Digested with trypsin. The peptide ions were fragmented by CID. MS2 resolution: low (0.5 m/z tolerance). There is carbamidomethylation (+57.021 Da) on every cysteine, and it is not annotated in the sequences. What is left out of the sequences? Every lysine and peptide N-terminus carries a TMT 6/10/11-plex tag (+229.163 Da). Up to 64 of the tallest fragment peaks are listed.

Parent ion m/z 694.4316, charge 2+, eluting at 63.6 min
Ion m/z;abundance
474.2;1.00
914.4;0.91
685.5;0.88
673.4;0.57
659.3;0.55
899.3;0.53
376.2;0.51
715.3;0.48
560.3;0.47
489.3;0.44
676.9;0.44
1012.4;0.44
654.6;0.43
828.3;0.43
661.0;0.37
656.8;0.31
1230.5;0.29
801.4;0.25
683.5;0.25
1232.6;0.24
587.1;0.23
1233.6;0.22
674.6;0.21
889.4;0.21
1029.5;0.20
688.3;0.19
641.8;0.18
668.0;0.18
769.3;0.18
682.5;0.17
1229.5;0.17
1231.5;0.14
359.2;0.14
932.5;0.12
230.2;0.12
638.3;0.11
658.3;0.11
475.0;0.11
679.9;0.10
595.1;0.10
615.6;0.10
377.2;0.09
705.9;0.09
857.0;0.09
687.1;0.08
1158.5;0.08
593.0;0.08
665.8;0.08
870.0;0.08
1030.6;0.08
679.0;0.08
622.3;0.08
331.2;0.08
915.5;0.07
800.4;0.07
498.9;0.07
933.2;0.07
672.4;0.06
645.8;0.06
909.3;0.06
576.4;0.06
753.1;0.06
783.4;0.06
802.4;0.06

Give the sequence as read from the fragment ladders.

Converting the precursor at m/z 694.4316 (2+) to neutral mass gives 1386.849 Da.

y ions read from the C-terminal end; the starting point is water plus a proton (19.018):
y1 376.2: +357.2 = K(+229.16)
y2 489.3: +113.1 = L/I
y3 560.3: +71.0 = A
y4 673.4: +113.1 = L/I
y5 801.4: +128.0 = Q
y6 914.4: +113.0 = L/I
y7 1029.5: +115.1 = D
From the last y ion up to MH+: 358.4 = E with the terminal +229.16

From the N-terminus, the b series, with one proton (1.007) as its origin:
b2 474.2: +473.2 = possibly D + E, or F + P, or L/I + M, or M(+15.99) + P, after taking off the terminal +229.16
b3 587.1: +112.9 = L/I
b4 715.3: +128.2 = Q
b5 828.3: +113.0 = L/I
b6 899.3: +71.0 = A
b7 1012.4: +113.1 = L/I
The last b ion falls 357.4 short of MH+ minus water, which corresponds to K(+229.16)

So the match is EDLQLALK, and its mass works out to 1386.849 Da. The masses do not tell L from I, so that choice is not read from the ladders.

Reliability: high, 99%
Identified fragments:
331.2,a1
376.2,y1
377.2,y1+i
474.2,b2
475.0,b2+i
489.3,y2
560.3,y3
587.1,b3
673.4,y4
685.5,precursor-18^2
715.3,b4
783.4,y5-18
800.4,a5
801.4,y5
802.4,y5+i
828.3,b5
899.3,b6
914.4,y6
915.5,y6+i
1012.4,b7
1029.5,y7
1030.6,y7+i